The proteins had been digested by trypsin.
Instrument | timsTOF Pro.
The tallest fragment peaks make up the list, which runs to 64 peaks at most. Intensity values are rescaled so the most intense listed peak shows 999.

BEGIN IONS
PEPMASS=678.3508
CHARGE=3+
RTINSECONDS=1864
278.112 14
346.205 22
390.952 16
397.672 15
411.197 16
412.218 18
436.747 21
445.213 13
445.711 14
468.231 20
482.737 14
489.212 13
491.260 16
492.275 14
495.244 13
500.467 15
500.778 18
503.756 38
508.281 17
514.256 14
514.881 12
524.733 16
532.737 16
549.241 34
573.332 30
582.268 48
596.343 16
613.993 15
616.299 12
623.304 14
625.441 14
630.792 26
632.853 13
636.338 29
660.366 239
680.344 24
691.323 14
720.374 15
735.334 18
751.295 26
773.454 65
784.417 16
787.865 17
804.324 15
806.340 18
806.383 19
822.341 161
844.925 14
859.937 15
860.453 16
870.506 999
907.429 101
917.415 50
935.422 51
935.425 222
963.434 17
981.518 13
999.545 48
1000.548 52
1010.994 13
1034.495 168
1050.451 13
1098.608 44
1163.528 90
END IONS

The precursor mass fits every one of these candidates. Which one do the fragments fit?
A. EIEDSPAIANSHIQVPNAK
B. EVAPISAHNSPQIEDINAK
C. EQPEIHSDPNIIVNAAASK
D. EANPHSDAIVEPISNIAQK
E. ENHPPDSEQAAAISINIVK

Selected: D, EANPHSDAIVEPISNIAQK. Matching the b and y ions to the spectrum gives 0 for A, 2 for B, 4 for C, 16 for D and 0 for E.

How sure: firm, 99%
Fragment annotation: {"870.506": "y8+", "660.366": "y6+", "1034.495": "b10+", "822.341": "b8+", "907.429": "a9+", "1163.528": "b11+", "773.454": "y7+", "1000.548": "y9+ isotope", "935.422": "b9+", "917.415": "b9-H2O+", "582.268": "b11++", "999.545": "y9+", "1098.608": "y10+", "549.241": "b5+", "573.332": "y5+", "630.792": "b12++", "751.295": "b7+", "346.205": "y3+", "412.218": "PISN internal", "787.865": "b15++", "596.343": "PISNIA internal", "804.324": "b8-H2O+", "981.518": "y9-H2O+"}